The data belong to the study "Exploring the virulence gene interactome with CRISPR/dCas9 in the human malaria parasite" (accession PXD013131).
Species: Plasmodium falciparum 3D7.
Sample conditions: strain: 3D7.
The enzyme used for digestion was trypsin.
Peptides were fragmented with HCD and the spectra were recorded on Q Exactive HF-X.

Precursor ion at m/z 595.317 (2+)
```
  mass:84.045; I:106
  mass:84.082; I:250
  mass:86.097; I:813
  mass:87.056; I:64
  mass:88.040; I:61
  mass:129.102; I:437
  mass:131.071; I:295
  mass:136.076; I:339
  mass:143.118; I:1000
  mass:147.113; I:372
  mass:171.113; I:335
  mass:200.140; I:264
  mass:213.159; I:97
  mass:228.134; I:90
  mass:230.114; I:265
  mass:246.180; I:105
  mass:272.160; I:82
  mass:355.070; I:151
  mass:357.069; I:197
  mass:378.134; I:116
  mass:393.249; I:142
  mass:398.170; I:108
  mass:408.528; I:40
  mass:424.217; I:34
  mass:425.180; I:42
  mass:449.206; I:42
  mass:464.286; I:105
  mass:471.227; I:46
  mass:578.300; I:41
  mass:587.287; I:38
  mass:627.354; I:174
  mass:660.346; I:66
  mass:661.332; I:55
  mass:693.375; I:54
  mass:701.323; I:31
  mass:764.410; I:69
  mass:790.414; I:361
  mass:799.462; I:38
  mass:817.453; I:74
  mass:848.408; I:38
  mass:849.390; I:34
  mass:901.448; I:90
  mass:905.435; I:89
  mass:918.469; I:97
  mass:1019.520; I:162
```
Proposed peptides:
- GITQYYAFVK, probability 99%
Formula: C58H84N12O15
Theoretical neutral mass: 1188.6179 Da
Intensity explained: 71%
Cleavages seen: 8 of 9
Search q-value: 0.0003
Organism: Plasmodium falciparum
Identified fragments: 143.12 a2, 86.10 imm(L/I), 129.10 y1-18, 147.11 y1, 790.41 y6, 136.08 imm(Y), 171.11 b2, 230.11 int. TQ, 84.08 imm(K-17), 627.35 y5, 1019.52 y8, 393.25 y3, 398.17 int. YYA, 84.05 imm(Q-17), 246.18 y2, 464.29 y4, 918.47 y7, 901.45 y7-17, 272.16 b3